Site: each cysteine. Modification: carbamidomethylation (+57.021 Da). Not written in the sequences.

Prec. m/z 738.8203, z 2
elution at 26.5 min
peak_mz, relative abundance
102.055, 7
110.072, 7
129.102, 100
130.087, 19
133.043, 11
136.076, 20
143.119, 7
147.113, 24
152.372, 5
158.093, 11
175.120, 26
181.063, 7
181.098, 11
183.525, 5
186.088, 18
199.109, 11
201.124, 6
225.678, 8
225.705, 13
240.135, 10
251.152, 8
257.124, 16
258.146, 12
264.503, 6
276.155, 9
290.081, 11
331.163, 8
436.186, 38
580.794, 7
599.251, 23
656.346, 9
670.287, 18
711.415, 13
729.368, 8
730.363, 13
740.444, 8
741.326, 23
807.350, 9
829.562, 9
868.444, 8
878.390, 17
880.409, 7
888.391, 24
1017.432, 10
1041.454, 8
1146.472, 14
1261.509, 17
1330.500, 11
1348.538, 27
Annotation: 147.11 -> y1 +K, 276.16 -> y2 +E, 436.19 -> y3 +C, 599.25 -> y4 +Y, 670.29 -> y5 +A, 741.33 -> y6 +A, 888.39 -> y7 +F, 1017.43 -> y8 +E, 1146.47 -> y9 +E, 1261.51 -> y10 +D, 1348.54 -> y11 +S, 331.16 -> b3 +KSD, 807.35 -> b7, 878.39 -> b8 +A, 1041.45 -> b9 +Y, 129.10 -> y1-H2O, 130.09 -> y1-NH3, 258.15 -> y2-H2O, 199.11 -> b2-NH3, 290.08 -> int CE, 102.06 -> immonium E, 133.04 -> immonium C(cam), 136.08 -> immonium Y
Peptide call: KSDEEFAAYCEK - 99%
Modified residues: only the fixed ones
Formula: C63H93N15O24S
Calculated mass: 1475.6239 Da
Mass error: +1.5 ppm
Matched intensity: 64%
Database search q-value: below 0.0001
Observed mass: 1475.626 Da
Residues the ladder does not order: none

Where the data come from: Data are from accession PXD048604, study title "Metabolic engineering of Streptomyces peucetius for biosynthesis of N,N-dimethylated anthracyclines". Sample: Streptomyces peucetius subsp. caesius. Proteins were subjected to digestion with trypsin. Spectra from Q Exactive HF, fragmentation method HCD.